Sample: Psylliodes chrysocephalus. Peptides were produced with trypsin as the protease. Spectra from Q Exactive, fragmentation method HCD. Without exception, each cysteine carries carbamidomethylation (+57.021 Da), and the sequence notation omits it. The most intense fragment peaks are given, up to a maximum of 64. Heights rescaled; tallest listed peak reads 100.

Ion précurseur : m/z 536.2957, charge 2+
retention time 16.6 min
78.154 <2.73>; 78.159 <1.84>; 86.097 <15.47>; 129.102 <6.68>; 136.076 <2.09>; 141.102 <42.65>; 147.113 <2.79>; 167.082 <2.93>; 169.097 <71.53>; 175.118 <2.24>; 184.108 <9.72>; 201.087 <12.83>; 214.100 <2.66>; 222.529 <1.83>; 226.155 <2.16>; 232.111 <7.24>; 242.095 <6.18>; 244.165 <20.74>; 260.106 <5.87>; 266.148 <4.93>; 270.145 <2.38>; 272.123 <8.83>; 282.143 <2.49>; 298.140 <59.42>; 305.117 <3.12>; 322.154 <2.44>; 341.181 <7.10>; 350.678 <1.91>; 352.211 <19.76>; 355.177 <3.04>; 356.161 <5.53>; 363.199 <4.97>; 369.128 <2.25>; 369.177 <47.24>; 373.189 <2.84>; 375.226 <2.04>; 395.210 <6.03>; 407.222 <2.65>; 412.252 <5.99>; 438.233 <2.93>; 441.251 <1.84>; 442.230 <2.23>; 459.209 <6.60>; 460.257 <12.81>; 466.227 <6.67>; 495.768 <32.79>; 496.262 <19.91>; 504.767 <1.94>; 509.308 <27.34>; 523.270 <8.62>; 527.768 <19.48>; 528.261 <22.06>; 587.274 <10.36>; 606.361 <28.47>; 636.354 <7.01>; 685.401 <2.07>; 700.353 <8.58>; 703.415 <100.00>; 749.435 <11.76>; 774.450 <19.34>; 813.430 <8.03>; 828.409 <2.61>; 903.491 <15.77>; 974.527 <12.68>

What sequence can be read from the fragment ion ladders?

For precursor m/z 536.2957 and charge 2+: neutral mass 1070.577 Da.

Starting from water plus a proton (19.018), the y series reads from the C-terminus:
y1 147.113: +128.095 = K
y2 244.165: +97.052 = P
y4 412.252: +168.087 = a gap (could be A + P, in either order)
y5 509.308: +97.056 = P
y6 606.361: +97.053 = P
y7 703.415: +97.054 = P
y8 774.450: +71.035 = A
y9 903.491: +129.041 = E
y10 974.527: +71.036 = A
Intact peptide (MH+) less the final y ion: 97.06 = P

Start at 1.007 (a proton) and follow the b series from the N-terminus:
b2 169.097: +168.090 = a gap (could be A + P, in either order)
b3 298.140: +129.043 = E
b4 369.177: +71.037 = A
b5 466.227: +97.050 = P

Sequence with mass gaps: PAEAPPP[gap 168.087]PK.

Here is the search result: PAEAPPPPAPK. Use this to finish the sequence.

168.087 = PA (calculated 168.090)
Calculated mass 1070.576 Da; observed 1070.577 Da.

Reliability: 0.99
Labelled peaks:
- y1, 147.113
- y2, 244.165
- y4, 412.252
- y5, 509.308
- y6, 606.361
- y7, 703.415
- y7++, 352.211
- y8, 774.450
- y9, 903.491
- y10, 974.527
- b2, 169.097
- b3, 298.140
- b4, 369.177
- b5, 466.227
- y1-H2O, 129.102
- y2-H2O, 226.155
- a2, 141.102
- a3, 270.145
- a4, 341.181
- a5, 438.233
- AE internal, 201.087
- APP internal, 266.148
- AEA internal, 272.123
- APPP internal, 363.199
- PPPPA internal, 460.257